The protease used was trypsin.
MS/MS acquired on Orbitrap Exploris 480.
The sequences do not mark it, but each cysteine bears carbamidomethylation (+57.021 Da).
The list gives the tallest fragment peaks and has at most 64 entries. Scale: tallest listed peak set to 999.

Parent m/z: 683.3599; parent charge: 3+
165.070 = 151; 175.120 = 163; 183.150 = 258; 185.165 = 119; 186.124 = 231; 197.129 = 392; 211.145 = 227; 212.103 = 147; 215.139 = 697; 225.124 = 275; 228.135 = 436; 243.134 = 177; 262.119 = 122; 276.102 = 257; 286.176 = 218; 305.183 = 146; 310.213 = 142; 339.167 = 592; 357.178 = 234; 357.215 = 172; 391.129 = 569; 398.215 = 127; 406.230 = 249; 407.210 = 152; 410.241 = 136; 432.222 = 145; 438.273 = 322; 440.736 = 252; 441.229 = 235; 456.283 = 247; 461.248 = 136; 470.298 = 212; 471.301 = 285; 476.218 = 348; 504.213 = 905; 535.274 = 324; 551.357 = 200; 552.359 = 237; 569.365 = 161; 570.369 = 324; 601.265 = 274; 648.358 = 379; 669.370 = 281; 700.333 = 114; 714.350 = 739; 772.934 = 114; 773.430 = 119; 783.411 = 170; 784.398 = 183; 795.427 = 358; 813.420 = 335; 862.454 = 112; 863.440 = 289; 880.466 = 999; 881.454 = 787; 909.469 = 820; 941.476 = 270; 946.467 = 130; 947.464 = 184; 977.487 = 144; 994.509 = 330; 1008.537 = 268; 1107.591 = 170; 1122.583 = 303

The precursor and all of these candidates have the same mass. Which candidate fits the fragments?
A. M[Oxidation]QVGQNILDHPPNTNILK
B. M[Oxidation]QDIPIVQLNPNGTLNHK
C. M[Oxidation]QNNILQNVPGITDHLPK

B. Number of matched b and y ions: 1 for A, 15 for B and 2 for C.

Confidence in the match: confident, 99%
Labelled peaks:
| m/z | ion |
|---|---|
| 880.466 | y8 |
| 504.213 | b4 |
| 714.350 | b6 |
| 391.129 | b3 |
| 476.218 | a4 |
| 813.420 | b7 |
| 994.509 | y9 |
| 438.273 | int. PIVQ |
| 863.440 | y8-NH3 |
| 669.370 | y6 |
| 601.265 | b5 |
| 941.476 | b8 |
| 276.102 | b2 |
| 440.736 | y8++ |
| 551.357 | int. PIVQL |
| 1107.591 | y10 |
| 783.411 | y7 |
| 212.103 | b2-CH4SO |
| 432.222 | y8-NH3++ |
| 977.487 | y9-NH3 |
| 310.213 | int. PIV |
| 398.215 | y3 |
| 773.430 | y14++ iso1 |
| 772.934 | y14++ |
| 862.454 | y8-H2O |
Probably co-isolated: ELNVNFIETSAK [z=2] - b2 243.134, y3 305.183, b3 357.178, y4 406.230, y5 535.274, y6 648.358, y7 795.427, y8 909.469, y9 1008.537, y10 1122.583